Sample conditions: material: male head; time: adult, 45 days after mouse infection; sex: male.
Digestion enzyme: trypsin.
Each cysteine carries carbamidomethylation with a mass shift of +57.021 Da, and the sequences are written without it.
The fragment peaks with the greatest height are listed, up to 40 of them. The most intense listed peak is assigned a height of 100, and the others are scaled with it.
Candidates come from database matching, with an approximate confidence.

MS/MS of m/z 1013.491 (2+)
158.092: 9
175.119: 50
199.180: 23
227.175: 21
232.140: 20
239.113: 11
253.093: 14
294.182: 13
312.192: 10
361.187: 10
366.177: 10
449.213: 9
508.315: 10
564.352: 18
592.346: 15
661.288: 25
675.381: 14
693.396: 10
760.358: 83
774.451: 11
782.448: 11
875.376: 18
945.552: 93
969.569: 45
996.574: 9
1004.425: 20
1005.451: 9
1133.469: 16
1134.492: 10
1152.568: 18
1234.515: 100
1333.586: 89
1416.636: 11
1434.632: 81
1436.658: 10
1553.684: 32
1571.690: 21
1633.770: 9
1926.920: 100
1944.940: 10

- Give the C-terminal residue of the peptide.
  R = arginine.

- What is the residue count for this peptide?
  18 residues in total.

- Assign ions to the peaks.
  158.092 is y1-NH3; 175.119 is y1; 199.180 is a2; 227.175 is b2; 232.140 is y2; 239.113 is internal-HT; 253.093 is internal-DH; 361.187 is y3; 366.177 is internal-LDH; 564.352 is a5; 592.346 is b5; 661.288 is y6; 675.381 is b6-H2O; 693.396 is b6; 760.358 is y7; 774.451 is b7-H2O; 875.376 is y8; 1004.425 is y9; 1133.469 is y10; 1234.515 is y11; 1333.586 is y12; 1434.632 is y13; 1553.684 is y14-H2O; 1571.690 is y14

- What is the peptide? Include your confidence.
  LLLDHTVTEEDVGNEEGR (99%)

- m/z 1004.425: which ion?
  m/z 1004.425 is identified as y9, representing the last 9 residues (EDVGNEEGR), charge 1+.

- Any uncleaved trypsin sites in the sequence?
  Missed sites: 0.

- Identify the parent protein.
  26S proteasome subunit P28-related (G4VKD5), residues 153 to 170 (other genes whose proteins hold it: 1).